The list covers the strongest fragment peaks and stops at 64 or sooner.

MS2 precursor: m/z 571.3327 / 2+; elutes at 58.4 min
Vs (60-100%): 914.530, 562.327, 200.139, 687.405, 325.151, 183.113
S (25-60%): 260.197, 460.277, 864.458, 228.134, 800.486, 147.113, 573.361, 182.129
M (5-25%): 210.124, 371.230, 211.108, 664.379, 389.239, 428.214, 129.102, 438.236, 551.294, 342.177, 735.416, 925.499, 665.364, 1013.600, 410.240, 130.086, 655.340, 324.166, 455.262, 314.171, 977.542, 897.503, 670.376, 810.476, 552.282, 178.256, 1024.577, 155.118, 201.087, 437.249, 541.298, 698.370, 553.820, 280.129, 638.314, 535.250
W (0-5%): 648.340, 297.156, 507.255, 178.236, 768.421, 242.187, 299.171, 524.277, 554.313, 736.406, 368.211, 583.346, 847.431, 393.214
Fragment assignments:
y1-H2O+: 129.102
y1-NH3+: 130.086
y1+: 147.113
a2+: 200.139
int AE: 201.087
b2-H2O+: 210.124
b2-NH3+: 211.108
b2+: 228.134
y2-H2O+: 242.187
y2+: 260.197
int NIA: 299.171
int IAE: 314.171
b3-H2O+: 324.166
b3-NH3+: 325.151
b3+: 342.177
y3-H2O+: 371.230
y3+: 389.239
int NIAE: 428.214
b4-H2O+: 437.249
b4-NH3+: 438.236
b4+: 455.262
y4+: 460.277
b5-H2O+: 551.294
b5-NH3+: 552.282
p-H2O++: 562.327
y5+: 573.361
b6-H2O+: 664.379
b6-NH3+: 665.364
y6-NH3+: 670.376
y6+: 687.405
b7-H2O+: 735.416
y7+: 800.486
b8-H2O+: 864.458
y8-NH3+: 897.503
y8+: 914.530
b9-H2O+: 977.542
y9+: 1013.600
Suggested sequence: QVNLNIAEIK, 99%
Modified residues: none; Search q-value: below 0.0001; Protein match: Small ribosomal subunit protein uS3 (rpsC, Q2RFQ3); Residues: 97-106; Species: Moorella thermoacetica

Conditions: Organism of origin: Moorella thermoacetica ATCC 39073. Recorded for this sample: strain: ATCC 39073. Cleaved with trypsin. The instrument was Orbitrap Fusion Lumos, and the fragmentation method was HCD.